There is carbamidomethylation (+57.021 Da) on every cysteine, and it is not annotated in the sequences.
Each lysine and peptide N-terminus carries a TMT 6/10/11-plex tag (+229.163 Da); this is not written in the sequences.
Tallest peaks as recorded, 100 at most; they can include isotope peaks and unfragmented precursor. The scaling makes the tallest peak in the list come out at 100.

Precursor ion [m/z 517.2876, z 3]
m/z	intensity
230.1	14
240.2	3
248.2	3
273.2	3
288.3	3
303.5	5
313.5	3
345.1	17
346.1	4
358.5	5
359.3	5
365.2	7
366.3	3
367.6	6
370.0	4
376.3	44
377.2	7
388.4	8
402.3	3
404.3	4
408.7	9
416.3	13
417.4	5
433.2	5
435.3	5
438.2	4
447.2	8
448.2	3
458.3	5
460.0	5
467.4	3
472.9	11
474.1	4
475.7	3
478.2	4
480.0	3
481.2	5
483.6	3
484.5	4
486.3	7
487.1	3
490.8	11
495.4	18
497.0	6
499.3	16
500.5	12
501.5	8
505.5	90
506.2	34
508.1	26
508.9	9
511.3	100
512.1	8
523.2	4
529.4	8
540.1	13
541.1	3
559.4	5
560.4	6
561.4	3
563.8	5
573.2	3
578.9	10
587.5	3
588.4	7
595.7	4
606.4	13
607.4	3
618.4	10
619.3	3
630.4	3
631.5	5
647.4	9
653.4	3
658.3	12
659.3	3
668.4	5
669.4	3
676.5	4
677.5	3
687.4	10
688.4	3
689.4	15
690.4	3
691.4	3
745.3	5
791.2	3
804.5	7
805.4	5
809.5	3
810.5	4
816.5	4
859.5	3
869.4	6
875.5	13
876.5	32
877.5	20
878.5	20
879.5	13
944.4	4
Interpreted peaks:
mz,ion
376.3,y1+ +K
505.5,y2+ +E
606.4,y3+ +T
345.1,b1+ +D
458.3,b2+ +L
559.4,b3+ +T
687.4,b4+ +Q
816.5,b5+ +E
408.7,b5++
472.9,b6++ +Q
578.9,b8-H2O++
511.3,precursor-H2O+++
377.2,y1+ isotope
607.4,y3+ isotope
688.4,b4+ isotope
Top hit: DLTQEQTEK
P(correct): 99%
Not ruled out: n/a
Mods: only the fixed ones; Formula: C60[13C]8H114N14[15N]2O24; Mass error: +0.6 ppm; Matched intensity: 36%; Backbone bonds with an ion: 8 of 8; Taxon: Homo sapiens; Neutral mass: 1548.841 Da

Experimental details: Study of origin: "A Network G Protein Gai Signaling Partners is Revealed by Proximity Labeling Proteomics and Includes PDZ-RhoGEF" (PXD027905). Species of origin: Homo sapiens. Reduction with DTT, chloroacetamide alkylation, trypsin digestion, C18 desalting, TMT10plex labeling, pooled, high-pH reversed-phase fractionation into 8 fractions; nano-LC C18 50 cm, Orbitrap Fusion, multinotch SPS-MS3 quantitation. The peptides come from proteins digested with trypsin. Instrument: Orbitrap Fusion, CID. Fragment tolerance: 0.5 m/z.